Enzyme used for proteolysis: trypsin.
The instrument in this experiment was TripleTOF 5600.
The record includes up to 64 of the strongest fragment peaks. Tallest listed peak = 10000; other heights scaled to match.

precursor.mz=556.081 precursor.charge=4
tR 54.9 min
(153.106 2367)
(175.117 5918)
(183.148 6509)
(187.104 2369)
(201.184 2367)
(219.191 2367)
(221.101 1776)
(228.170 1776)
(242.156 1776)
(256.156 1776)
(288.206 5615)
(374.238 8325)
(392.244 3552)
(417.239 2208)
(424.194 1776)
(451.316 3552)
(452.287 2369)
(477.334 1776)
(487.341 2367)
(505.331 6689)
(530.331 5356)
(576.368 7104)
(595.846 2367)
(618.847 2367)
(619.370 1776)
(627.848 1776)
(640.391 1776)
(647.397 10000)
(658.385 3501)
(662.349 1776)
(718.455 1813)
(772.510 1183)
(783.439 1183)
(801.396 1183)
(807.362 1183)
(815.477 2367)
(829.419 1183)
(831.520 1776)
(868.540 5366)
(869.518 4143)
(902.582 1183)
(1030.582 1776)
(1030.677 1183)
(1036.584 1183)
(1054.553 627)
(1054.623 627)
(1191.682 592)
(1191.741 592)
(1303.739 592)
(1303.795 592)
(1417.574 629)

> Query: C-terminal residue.
Arginine, i.e. R.

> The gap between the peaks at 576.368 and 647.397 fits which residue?
The gap comes to 71.029. The residue that fits is alanine (A), residue mass 71.037.

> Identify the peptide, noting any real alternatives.
(itraq8)-SLAAALAQHSVPLQLELR (0.99)

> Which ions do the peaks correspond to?
y1 175.117
y2 288.206
b1 392.244
y3 417.239
internal AQHS 424.194
internal PLQL 452.287
a2 477.334
b2 505.331
y4 530.331
b3 576.368
b10-H2O(2+) 618.847
b10(2+) 627.848
b4 647.397
y5 658.385
b6 831.520
y7 868.540
y9 1054.623
y10 1191.682

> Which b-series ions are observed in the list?
b1, b2, b3, b4, b6 and b10.

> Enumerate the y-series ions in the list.
y1, y2, y3, y4, y5, y7, y9 and y10.